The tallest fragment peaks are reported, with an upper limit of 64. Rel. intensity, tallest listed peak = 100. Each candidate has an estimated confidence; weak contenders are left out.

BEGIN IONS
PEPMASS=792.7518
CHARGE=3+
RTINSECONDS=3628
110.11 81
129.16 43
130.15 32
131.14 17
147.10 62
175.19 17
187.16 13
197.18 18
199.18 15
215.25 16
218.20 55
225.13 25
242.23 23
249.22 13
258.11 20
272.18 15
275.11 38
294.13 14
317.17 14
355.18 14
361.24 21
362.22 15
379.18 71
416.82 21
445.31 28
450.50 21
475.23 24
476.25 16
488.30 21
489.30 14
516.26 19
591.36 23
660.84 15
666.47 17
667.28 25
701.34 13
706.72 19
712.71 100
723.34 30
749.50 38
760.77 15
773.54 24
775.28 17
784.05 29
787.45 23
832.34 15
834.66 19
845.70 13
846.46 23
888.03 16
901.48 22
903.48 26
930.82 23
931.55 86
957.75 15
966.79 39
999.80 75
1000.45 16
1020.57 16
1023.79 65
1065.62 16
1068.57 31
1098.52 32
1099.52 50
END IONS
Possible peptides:
1. IQHHSNDIAALRPYLSDNLAK | confident, 99%
Modifications: none | Molecular formula: C104H166N32O32 | Explained intensity: 43% | Bond coverage: 9 of 20 | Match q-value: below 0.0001 | Measured neutral mass: 2375.234 Da
Peak labels: 110.11 immonium H, 129.16 y1-H2O, 147.10 y1, 218.20 y2, 225.13 b2-NH3, 242.23 b2, 361.24 b3-H2O, 379.18 b3, 416.82 b7 2+, 445.31 y4, 488.30 a4, 516.26 b4, 712.71 y19 3+, 832.34 b7, 966.79 b17 2+, 999.80 y18 2+, 1020.57 y9, 1023.79 b18 2+

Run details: The sample under study is from Salmonella phage SPN3US. Enzymatic digestion was performed using trypsin. MS/MS acquired on Orbitrap Fusion Lumos. Expect fragment mass errors of up to 0.5 m/z.